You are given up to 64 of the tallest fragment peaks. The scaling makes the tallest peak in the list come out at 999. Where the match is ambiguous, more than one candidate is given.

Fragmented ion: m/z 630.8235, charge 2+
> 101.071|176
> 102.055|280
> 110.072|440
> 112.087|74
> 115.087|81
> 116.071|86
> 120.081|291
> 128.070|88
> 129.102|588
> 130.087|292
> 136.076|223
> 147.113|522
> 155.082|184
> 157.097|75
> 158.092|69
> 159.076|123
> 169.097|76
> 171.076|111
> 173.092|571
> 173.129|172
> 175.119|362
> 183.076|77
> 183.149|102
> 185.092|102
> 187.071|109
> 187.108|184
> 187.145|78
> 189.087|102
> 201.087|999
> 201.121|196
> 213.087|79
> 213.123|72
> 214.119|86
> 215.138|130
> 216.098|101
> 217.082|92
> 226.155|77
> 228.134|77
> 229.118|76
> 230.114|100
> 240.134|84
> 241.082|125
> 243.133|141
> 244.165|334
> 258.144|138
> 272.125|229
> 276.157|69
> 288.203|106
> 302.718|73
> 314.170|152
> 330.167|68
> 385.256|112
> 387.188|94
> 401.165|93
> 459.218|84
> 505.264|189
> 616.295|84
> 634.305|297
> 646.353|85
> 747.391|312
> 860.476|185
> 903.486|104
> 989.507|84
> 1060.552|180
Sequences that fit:
* AEAELIETQEK (99%)
Molecular formula: C53H89N13O22; Precursor mass error: +6.3 ppm; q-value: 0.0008; Source protein: Kinesin motor domain-containing protein (CELE_T28C6.7, X5M5W2); Residues: 1797-1807; Organism: Caenorhabditis elegans; Order not fixed by the main ion series: A1-E2, T8-Q9
What each peak is:
- 201.087: b2
- 129.102: y1-H2O
- 173.092: a2
- 147.113: y1
- 747.391: y6
- 634.305: y5
- 130.087: y1-NH3
- 102.055: E immonium
- 272.125: b3
- 505.264: y4
- 860.476: y7
- 1060.552: y9
- 101.071: Q immonium
- 314.170: int. AEL
- 258.144: y2-H2O
- 387.188: y3-NH3
- 401.165: b4
- 989.507: y8
- 616.295: y5-H2O
- 183.076: b2-H2O
- 276.157: y2

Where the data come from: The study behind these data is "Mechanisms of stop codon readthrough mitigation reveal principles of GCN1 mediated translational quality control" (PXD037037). The study's record names Caenorhabditis elegans and Homo sapiens. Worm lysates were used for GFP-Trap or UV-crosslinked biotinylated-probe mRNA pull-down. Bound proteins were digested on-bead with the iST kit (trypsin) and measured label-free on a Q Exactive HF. Digestion of the proteins employed trypsin. Tandem mass spectra were obtained on Q Exactive HF by means of HCD fragmentation.